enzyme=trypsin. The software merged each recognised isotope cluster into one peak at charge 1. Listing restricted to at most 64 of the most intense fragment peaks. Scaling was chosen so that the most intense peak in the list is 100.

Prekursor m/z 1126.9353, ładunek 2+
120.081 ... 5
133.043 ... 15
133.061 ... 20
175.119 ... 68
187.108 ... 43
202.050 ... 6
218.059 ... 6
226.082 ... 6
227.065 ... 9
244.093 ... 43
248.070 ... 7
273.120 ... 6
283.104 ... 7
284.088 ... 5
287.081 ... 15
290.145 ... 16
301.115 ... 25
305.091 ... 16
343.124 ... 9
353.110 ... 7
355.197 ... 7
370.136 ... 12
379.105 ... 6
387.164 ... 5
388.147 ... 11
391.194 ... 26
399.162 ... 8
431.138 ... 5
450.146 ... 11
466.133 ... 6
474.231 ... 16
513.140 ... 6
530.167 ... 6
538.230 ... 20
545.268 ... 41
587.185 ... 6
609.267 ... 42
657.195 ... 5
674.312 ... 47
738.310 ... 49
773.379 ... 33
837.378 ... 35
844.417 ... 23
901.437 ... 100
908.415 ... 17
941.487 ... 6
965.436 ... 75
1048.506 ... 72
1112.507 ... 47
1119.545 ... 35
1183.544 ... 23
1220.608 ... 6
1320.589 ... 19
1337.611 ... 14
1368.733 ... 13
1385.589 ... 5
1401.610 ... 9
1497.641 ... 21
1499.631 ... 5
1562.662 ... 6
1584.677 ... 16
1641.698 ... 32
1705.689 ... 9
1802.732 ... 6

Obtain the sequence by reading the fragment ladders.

For precursor m/z 1126.9353 and charge 2+: neutral mass 2251.856 Da.

The y ions, taken from the C-terminus, build up from water plus a proton (19.018):
y1 175.119: +156.101 = R
y2 290.145: +115.026 = D
y3 391.194: +101.049 = T
y4 538.230: +147.036 = M(+15.99)
y5 609.267: +71.037 = A
y6 738.310: +129.043 = E
y7 837.378: +99.068 = V
y8 908.415: +71.037 = A
y9 965.436: +57.021 = G
y10 1112.507: +147.071 = F
y11 1183.544: +71.037 = A
y? 1401.610: +218.066 = a gap (could be A + M(+15.99), or M + S, in either order)
y? 1705.689: +304.079 = an unread stretch
Last y -> MH+ (whole peptide): 547.17 = an unread stretch

We read the b series from the N-terminus, starting from a proton (1.007):
b2 244.093: +243.086 = a gap (could be D + Q, or E + N, or G + W, in either order)
b3 301.115: +57.022 = G
b4 388.147: +87.032 = S

Given the precursor mass, the b ion at 388.147 and the y ion at 1705.689 break bonds that are 160.03 apart: C(+57.02)

Partial sequence: (243.086 Da)GSC[Carbamidomethyl](304.079 Da)(218.066 Da)AFGAVEAM[Oxidation]TDR.

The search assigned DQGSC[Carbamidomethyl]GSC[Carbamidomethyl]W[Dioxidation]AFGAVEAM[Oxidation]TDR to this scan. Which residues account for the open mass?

- DQ: calculated 243.086, observed 243.086
- GSC[Carbamidomethyl]: calculated 304.084, observed 304.079
- W[Dioxidation]: calculated 218.069, observed 218.066
Peptide mass: 2251.857 Da (calculated).

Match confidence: probable
Fragment matches: 120.081 imm. F | 133.043 imm. C(cam) | 175.119 y1 | 218.059 int C[Carbamidomethyl]G | 226.082 b2-H2O | 227.065 b2-NH3 | 244.093 b2 | 248.070 int SC[Carbamidomethyl] | 273.120 a3 | 283.104 b3-H2O | 284.088 b3-NH3 | 287.081 int GSC[Carbamidomethyl]-H2O | 290.145 y2 | 301.115 b3 | 305.091 int GSC[Carbamidomethyl] | 370.136 b4-H2O | 379.105 int C[Carbamidomethyl]W[Dioxidation] | 388.147 b4 | 391.194 y3 | 450.146 int C[Carbamidomethyl]W[Dioxidation]A | 474.231 y4-CH4SO | 530.167 b5-H2O | 538.230 y4 | 545.268 y5-CH4SO | 587.185 b6-H2O | 609.267 y5 | 674.312 y6-CH4SO | 738.310 y6 | 773.379 y7-CH4SO | 837.378 y7 | 844.417 y8-CH4SO | 901.437 y9-CH4SO | 908.415 y8 | 965.436 y9 | 1048.506 y10-CH4SO | 1112.507 y10 | 1119.545 y11-CH4SO | 1183.544 y11 | 1337.611 y12-CH4SO | 1401.610 y12 | 1497.641 y13-CH4SO | 1584.677 y14-CH4SO | 1641.698 y15-CH4SO | 1705.689 y15